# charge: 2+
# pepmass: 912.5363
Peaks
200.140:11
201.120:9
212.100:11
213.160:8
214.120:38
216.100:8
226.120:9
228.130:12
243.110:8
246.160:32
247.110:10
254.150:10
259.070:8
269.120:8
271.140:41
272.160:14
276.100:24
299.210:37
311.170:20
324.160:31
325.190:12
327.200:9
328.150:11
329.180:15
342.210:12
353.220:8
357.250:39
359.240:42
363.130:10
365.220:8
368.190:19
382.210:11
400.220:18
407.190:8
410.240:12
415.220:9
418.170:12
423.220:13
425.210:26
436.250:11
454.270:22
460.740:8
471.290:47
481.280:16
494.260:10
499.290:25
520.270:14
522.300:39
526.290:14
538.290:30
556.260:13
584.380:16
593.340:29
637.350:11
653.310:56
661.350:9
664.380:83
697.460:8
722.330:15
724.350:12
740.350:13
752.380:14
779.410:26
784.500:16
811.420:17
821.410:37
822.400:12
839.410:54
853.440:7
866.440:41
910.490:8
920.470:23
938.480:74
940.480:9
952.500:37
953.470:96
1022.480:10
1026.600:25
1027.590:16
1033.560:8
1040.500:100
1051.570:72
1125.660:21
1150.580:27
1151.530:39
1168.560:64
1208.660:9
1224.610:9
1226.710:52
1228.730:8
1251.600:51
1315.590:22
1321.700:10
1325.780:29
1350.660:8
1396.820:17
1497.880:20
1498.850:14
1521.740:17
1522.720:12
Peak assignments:
357.250: y3
471.290: y4
584.380: y5
697.460: y6
784.500: y7
1026.600: y9
1125.660: y10
1226.710: y11
1325.780: y12
1396.820: y13
1497.880: y14
214.120: b3
327.200: b4
499.290: b6
454.270: y4-NH3
410.240: b5-H2O
481.280: b6-H2O
299.210: a4
Potential peptides: {"VGGITAVTVNQSLLNPLK": "99%"}
Monoisotopic mass: 1823.0516 Da; Share of listed intensity explained: 20%; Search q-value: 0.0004; Protein: Keratin, type II cytoskeletal 8 (Krt8, Q10758); Position in protein: 60-77; Taxon: Rattus norvegicus; Measured neutral mass: 1823.058 Da; Peptide ends: one end was not made by the enzyme; Order not fixed by the main ion series: V1-G3, N10-Q11, P16-K18

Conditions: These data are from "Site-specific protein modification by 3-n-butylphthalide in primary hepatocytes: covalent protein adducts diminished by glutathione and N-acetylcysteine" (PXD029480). Taxonomy: Rattus norvegicus. The digest was prepared with trypsin. For these measurements the instrument was Q Exactive HF-X.